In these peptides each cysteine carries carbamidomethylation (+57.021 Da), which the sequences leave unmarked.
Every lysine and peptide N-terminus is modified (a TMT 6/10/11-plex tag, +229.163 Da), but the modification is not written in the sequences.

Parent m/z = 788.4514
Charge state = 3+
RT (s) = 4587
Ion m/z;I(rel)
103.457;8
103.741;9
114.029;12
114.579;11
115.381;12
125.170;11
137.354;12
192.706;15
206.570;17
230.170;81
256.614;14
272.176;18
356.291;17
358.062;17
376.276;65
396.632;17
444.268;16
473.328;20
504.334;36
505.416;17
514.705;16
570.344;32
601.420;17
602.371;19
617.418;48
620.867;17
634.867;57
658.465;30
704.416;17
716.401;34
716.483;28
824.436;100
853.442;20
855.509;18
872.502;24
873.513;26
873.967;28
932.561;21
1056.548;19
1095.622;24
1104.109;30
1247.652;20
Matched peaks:
ion	m/z
y1	376.276
y2	504.334
y3	617.418
y4	716.483
y6	932.561
y7	1095.622
y13++	853.442
b2	658.465
b7++	570.344
b8++	634.867
b9++	716.401
b11++	824.436
b12++	873.967
whole tag	230.170
Matches: {"AKPPSEAEYTDVLQK": "99%"}
PTMs: only the fixed ones; Molecular formula: C98[13C]12H178N21[15N]3O32; Calculated monoisotopic mass: 2362.3353 Da; Precursor mass error: -1.2 ppm; Matched intensity: 56%; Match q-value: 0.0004; Neutral mass: 2362.332 Da; Order not fixed by the main ion series: A1-K2, P3-A7, T10-D11

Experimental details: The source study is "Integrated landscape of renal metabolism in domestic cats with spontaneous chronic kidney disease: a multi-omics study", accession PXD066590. Sample species: Felis catus. The sample: material: kidney medulla. The enzyme used for digestion was trypsin. Measured on Orbitrap Fusion Lumos.